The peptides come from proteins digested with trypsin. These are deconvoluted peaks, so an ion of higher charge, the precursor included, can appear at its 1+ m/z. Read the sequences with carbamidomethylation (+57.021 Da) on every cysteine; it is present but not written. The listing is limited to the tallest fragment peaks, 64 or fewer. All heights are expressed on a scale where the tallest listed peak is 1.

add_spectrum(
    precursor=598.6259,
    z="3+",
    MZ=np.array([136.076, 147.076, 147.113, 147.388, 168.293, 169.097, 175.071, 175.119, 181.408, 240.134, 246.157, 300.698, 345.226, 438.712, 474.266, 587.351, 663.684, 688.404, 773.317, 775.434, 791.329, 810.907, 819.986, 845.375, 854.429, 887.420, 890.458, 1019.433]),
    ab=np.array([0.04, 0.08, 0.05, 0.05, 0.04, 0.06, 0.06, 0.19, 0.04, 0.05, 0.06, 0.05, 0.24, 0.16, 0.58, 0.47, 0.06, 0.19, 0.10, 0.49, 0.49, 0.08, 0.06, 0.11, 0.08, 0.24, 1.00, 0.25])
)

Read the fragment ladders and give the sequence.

Precursor m/z 598.6259, charge 3+, neutral mass 1792.856 Da.

From the C-terminus, the y series, with water plus one proton (19.018) as its origin:
y1 175.119: +156.101 = R
y2 246.157: +71.038 = A
y3 345.226: +99.069 = V
y4 474.266: +129.040 = E
y5 587.351: +113.085 = L/I
y6 688.404: +101.053 = T
y7 775.434: +87.030 = S
y8 890.458: +115.024 = D
From the final y ion to the full peptide (MH+): 903.41 = unidentified residues

b-ion series, N-terminus onward, starting at 1.007 (a proton):
b2 175.071: +174.064 = tentatively S + S
b ion 791.329: +616.258 = unidentified residues
b ion 1019.433: +228.104 = a gap (could be D + L/I, or E + V, or M + P, or N + N, in either order)

Between the cleavages of b 791.329 and y 890.458, by the precursor mass: 113.08 = L/I

Result: <174.064><616.258>LDSTLEVAR, incomplete where a mass is shown. Read L as L or I.

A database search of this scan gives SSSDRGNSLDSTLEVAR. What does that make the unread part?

Gap 174.064 -> SS (174.064)
Gap 616.258 -> SDRGNS (616.257)
Whole peptide: calculated 1792.855 Da, measured 1792.856.

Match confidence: confident, 99%
Peak identities:
890.46  y8
474.27  y4
775.43  y7
791.33  b8
587.35  y5
1019.43  b10
345.23  y3
175.12  y1
688.40  y6
773.32  b8-H2O
147.08  a2
175.07  b2
246.16  y2